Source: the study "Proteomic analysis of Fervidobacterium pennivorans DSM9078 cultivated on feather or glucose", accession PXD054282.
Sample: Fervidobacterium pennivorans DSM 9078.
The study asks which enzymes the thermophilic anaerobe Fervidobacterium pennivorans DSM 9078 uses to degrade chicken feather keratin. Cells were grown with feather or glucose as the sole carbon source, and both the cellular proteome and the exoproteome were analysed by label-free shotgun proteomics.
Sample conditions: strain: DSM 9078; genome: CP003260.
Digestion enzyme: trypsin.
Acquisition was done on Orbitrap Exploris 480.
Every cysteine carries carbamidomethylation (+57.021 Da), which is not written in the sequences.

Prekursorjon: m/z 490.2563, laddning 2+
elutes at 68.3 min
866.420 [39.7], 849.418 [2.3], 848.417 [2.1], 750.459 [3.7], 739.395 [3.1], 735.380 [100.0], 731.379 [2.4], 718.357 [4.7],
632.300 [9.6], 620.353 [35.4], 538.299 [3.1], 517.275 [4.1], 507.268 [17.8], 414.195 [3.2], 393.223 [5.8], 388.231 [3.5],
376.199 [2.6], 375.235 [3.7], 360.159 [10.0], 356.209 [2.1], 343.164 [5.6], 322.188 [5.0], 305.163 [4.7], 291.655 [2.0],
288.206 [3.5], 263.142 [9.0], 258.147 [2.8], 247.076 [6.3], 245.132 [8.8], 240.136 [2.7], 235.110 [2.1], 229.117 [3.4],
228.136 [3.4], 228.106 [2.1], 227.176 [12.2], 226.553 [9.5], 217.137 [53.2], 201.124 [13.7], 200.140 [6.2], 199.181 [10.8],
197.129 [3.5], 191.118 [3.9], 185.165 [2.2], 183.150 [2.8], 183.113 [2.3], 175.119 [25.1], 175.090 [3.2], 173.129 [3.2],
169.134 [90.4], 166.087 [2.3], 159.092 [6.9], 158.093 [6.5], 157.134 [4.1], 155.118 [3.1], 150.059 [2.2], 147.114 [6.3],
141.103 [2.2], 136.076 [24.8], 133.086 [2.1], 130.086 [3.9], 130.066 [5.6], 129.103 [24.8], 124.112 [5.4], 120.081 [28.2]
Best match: LMDLNAFR
Certainty: 0.99
PTMs: none; Chemical formula: C43H70N12O12S; Calculated monoisotopic mass: 978.4957 Da; Precursor mass error: +2.4 ppm; Intensity explained: 56%; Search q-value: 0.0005; Protein's organism: Fervidobacterium pennivorans; Precursor neutral mass: 978.498 Da; Order taken from the database: none
Matched peaks:
- 120.081: imm(F)
- 158.093: y1-NH3
- 175.119: y1
- 200.140: int(LN-CO)
- 201.124: int(DL-CO)
- 217.137: a2
- 228.136: int(LN)
- 229.117: int(DL)
- 245.132: b2
- 247.076: int(MD)
- 305.163: y2-NH3
- 322.188: y2
- 343.164: int(DLN)
- 360.159: b3
- 376.199: y3-NH3
- 393.223: y3
- 507.268: y4
- 620.353: y5
- 718.357: y6-NH3
- 735.380: y6
- 848.417: y7-H2O
- 866.420: y7